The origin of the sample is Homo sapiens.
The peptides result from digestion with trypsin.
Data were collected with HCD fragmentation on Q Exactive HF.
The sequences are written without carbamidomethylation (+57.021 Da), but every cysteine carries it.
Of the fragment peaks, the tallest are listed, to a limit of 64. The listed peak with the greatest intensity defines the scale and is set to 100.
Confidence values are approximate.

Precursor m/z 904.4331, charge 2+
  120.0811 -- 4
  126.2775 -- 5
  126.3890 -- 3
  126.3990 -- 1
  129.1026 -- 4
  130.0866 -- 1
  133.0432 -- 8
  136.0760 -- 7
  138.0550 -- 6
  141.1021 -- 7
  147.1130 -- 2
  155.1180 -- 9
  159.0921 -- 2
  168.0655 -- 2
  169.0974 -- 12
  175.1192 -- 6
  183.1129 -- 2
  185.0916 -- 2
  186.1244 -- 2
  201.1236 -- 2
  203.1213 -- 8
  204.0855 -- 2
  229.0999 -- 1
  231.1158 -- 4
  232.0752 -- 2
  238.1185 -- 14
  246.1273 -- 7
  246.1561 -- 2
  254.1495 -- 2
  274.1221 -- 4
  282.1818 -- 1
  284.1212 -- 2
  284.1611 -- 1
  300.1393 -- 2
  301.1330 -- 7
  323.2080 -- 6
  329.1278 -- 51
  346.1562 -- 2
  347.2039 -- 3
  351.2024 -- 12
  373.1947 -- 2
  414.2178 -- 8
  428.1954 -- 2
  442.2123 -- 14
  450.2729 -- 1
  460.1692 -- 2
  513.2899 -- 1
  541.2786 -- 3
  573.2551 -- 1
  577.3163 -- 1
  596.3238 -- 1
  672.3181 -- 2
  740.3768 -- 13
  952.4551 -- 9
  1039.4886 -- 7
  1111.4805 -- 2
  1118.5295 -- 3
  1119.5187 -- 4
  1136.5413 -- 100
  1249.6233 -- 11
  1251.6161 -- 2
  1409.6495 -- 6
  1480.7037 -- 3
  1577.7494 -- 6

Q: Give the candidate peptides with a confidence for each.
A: VMPACLPSPDYMVTAR [confident, 99%]

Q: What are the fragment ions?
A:
- 133.0432: imm. C(cam)
- 136.0760: imm. Y
- 141.1021: int. PA-CO
- 169.0974: int. PA
- 175.1192: y(1)
- 183.1129: int. VT-H2O
- 185.0916: int. PS
- 201.1236: int. VT
- 203.1213: a(2)
- 229.0999: int. MP
- 231.1158: b(2)
- 232.0752: int. AC
- 246.1273: int. CL-CO
- 246.1561: y(2)
- 274.1221: int. CL
- 300.1393: int. MPA
- 329.1278: int. PAC
- 347.2039: y(3)
- 442.2123: int. PACL
- 460.1692: int. MPAC
- 577.3163: y(5)
- 672.3181: b(6)
- 740.3768: y(6)
- 952.4551: y(8)
- 1039.4886: y(9)
- 1118.5295: y(10)-H2O
- 1119.5187: y(10)-NH3
- 1136.5413: y(10)
- 1249.6233: y(11)
- 1409.6495: y(12)
- 1480.7037: y(13)
- 1577.7494: y(14)

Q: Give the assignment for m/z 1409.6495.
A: The ion at m/z 1409.6495 is y(12), corresponding to the last 12 residues (CLPSPDYMVTAR), charge 1+.

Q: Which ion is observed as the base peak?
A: The ion at m/z 1136.5413 is y(10), corresponding to the last 10 residues (PSPDYMVTAR), charge 1+.